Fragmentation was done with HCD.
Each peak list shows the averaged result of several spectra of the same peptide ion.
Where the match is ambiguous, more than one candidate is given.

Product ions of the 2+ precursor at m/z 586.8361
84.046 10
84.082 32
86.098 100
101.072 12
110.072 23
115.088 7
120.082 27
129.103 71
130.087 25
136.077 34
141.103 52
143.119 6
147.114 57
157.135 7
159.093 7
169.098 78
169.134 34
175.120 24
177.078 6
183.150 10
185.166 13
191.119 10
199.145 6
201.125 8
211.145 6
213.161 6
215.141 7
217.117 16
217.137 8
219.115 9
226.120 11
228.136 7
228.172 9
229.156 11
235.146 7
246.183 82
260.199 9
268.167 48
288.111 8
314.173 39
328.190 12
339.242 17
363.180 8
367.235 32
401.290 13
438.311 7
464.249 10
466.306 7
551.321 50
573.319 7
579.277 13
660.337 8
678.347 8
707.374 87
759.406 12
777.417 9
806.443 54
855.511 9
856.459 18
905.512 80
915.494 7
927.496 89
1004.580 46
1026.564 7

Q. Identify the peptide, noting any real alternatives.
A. APVVVPAGVDVK + a sodium ion in place of a proton (+21.982 Da) (site open) [firm]

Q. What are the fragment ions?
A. imm. K-NH3 = 84.082, a2 = 141.103, b2 = 169.098, PAG internal = 226.120, AGV internal = 228.136, b3 = 268.167, VDV internal = 314.173, a4 = 339.242, b4 = 367.235, a5 = 438.311, y4-H2O = 464.249, b5 = 466.306, y11^2 = 551.321, y7 = 707.374, y8 = 806.443, b10 = 905.512, b11 = 1004.580

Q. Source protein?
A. Large ribosomal subunit protein uL6 (rplF, P0AG55), residues 7 to 18.

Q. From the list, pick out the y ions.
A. y7, y8 and y11.